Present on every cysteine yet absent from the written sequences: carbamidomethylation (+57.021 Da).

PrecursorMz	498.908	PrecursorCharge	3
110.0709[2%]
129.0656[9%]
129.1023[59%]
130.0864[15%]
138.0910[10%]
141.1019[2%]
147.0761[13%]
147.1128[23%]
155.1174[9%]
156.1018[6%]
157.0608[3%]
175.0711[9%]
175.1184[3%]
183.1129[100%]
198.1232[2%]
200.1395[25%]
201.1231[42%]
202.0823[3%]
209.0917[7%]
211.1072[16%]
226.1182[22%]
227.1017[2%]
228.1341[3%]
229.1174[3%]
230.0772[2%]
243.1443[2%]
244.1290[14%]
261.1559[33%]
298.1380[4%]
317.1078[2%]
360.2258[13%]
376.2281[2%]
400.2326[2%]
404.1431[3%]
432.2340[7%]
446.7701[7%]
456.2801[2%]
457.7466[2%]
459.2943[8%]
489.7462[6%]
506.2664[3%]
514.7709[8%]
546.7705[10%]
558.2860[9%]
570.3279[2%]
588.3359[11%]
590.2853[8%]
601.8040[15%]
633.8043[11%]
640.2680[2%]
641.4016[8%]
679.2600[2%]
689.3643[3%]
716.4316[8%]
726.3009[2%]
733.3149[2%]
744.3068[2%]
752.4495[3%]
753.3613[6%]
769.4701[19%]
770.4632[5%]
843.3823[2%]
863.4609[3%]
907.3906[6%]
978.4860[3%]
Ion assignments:
  147.1128 y1 +K
  261.1559 y2 +N
  360.2258 y3 +V
  459.2943 y4 +V
  588.3359 y5 +E
  716.4316 y6 +K
  863.4609 y7 +M[Oxidation]
  432.2340 y7^2
  978.4860 y8 +D
  489.7462 y8^2
  546.7705 y9^2 +N
  590.2853 y10^2 +S
  633.8043 y11^2 +S
  229.1174 b2 +EV
  907.3906 b8
  129.1023 y1-H2O
  130.0864 y1-NH3
  243.1443 y2-H2O
  244.1290 y2-NH3
  570.3279 y5-H2O
  514.7709 y9-CH4SO^2
  558.2860 y10-CH4SO^2
  601.8040 y11-CH4SO^2
  211.1072 b2-H2O
  298.1380 b3-H2O
  843.3823 b8-CH4SO
  201.1231 a2
  317.1078 int SND
  404.1431 int SSND
  456.2801 int KEVV
Putative IDs:
- EVSSNDM[Oxidation]KEVVNK (0.99)
PTMs: oxidation on M7; Molecular formula: C60H103N17O25S; Calculated monoisotopic mass: 1493.7032 Da; Share of listed intensity explained: 53%; Bonds covered: 11 of 12; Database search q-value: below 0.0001; Protein match: Small ribosomal subunit protein eS1 (DPMN_115966, A0A9D4KNV9); Order not shown by the fragments: E1-V2

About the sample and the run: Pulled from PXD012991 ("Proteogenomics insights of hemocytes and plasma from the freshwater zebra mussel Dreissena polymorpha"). The sample material stems from Dreissena polymorpha. Proteogenomic study of zebra mussel hemolymph combining RNA-seq-derived protein databases with shotgun proteomics to discover immune proteins in hemocytes and plasma. Four hemolymph-derived protein samples were analysed. Digested with trypsin. Spectrometer: Q Exactive.